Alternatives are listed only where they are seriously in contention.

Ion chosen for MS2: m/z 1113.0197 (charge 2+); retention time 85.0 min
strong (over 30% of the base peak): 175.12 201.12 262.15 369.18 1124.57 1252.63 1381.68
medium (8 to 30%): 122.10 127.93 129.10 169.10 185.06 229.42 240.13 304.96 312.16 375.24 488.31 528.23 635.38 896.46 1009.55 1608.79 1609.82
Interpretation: EVSDGENLEQDLC(cam)TFLISR - 0.99
Elemental formula: C93H149N25O36S; Calculated mass: 2224.0318 Da; Error: -3.1 ppm; Explained intensity: 68%; Residues the ladder does not order: E1-E6, N7-L8, C13-T14
Peaks accounted for: y1 = 175.12, a2 = 201.12, y2 = 262.15, y3 = 375.24, y4 = 488.31, y5 = 635.38, y7 = 896.46, y8 = 1009.55, y9 = 1124.57, y10 = 1252.63, y11 = 1381.68, y13 = 1608.79

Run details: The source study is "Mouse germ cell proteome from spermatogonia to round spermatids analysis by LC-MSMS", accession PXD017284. Origin (species): Mus musculus. Sample details: material: male germ cells; time: round spermatids; fraction: fraction 1. Proteolysis: trypsin. These are HCD spectra acquired on Q Exactive HF.